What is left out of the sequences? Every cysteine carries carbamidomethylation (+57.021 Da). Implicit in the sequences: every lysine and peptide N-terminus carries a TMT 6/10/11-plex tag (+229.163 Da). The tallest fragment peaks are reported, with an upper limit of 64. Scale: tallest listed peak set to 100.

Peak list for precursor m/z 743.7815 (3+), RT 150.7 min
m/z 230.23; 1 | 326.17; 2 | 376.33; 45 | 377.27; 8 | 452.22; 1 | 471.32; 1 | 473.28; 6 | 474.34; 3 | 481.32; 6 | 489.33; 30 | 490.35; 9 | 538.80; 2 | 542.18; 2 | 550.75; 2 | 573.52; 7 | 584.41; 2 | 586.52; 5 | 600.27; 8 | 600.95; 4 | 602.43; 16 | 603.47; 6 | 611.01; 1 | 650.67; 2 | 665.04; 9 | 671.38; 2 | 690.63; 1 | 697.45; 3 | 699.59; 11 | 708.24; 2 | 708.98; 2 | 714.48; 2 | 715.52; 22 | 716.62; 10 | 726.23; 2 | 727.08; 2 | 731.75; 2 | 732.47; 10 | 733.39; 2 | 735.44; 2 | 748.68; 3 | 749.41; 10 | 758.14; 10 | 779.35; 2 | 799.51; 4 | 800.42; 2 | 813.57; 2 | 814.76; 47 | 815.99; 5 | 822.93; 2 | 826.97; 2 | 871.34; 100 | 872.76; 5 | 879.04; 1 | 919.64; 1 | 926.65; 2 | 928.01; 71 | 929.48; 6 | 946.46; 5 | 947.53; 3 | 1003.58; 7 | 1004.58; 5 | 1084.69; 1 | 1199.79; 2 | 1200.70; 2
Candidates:
1. AQLEQFGPVESVLILK	99%
PTMs: only the fixed ones | Intensity explained: 80% | Backbone bonds with an ion: 11 of 15 | Protein's organism: Paratrimastix pyriformis | Observed mass: 2228.323 Da
Ion assignments:
376.33	y1
377.27	y1 M+1
489.33	y2
490.35	y2 M+1
550.75	b8²⁺
600.27	b9²⁺
602.43	y3
603.47	y3 M+1
665.04	b10²⁺
671.38	b4
697.45	y4-H2O
699.59	b11-H2O²⁺
715.52	y4
716.62	y4 M+1
758.14	b12²⁺
799.51	b5
800.42	b5 M+1
814.76	b13²⁺ or y5
871.34	b14²⁺
928.01	b15²⁺
929.48	b6-NH3
946.46	b6
947.53	b6 M+1
1003.58	b7
1004.58	b7 M+1

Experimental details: The sample was taken from Paratrimastix pyriformis. Recorded for this sample: material: cells; tmt channels: differential centrifugation subcellular fractions (LOPIT). Digestion: trypsin. MS instrument: Orbitrap Fusion | fragmentation: CID. Fragment m/z values are accurate only to about 0.5.